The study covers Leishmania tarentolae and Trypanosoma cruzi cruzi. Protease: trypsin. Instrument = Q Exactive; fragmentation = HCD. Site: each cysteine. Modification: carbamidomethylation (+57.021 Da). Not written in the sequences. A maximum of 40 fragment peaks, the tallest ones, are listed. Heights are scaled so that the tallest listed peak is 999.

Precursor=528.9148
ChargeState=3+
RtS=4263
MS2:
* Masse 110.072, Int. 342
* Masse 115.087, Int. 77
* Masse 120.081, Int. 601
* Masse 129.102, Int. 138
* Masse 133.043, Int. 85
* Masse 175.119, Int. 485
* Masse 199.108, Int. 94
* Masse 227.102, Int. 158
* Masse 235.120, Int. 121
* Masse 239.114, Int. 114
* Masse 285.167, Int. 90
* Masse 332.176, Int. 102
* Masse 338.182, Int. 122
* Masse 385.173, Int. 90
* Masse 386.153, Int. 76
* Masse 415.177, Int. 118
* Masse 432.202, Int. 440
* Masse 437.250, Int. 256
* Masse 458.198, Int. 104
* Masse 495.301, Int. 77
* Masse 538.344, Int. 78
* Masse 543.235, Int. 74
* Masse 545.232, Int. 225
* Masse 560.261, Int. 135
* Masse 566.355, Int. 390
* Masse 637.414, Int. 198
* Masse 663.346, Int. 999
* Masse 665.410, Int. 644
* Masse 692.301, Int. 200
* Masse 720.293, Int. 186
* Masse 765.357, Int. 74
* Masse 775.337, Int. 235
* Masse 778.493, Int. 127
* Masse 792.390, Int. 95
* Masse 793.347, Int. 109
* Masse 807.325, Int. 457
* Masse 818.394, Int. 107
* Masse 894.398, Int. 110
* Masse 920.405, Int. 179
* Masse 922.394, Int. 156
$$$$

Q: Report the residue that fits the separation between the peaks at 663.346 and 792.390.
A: Observed difference: 129.044. Matching residue: glutamate (E). Residue mass: 129.043.

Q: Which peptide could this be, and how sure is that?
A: {"ERGDSFTEPEVYR": "high"}

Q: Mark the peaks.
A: 120.081 Imm-F | 175.119 y1 | 199.108 int(EP-CO) | 227.102 int(EP) | 332.176 y5++ | 338.182 y2 | 437.250 y3 | 458.198 b4 | 545.232 b5 | 663.346 y5 | 692.301 b6 | 765.357 a7 | 775.337 b7-H2O | 792.390 y6 | 793.347 b7 | 894.398 a8 | 922.394 b8
Another precursor seems to contribute: RQPLAVLSCQPCR [z=3] - 285.167 b2 | 432.202 y3 | 495.301 b4 | 560.261 y4 | 665.410 b6 | 720.293 y5 | 778.493 b7 | 807.325 y6 | 920.405 y7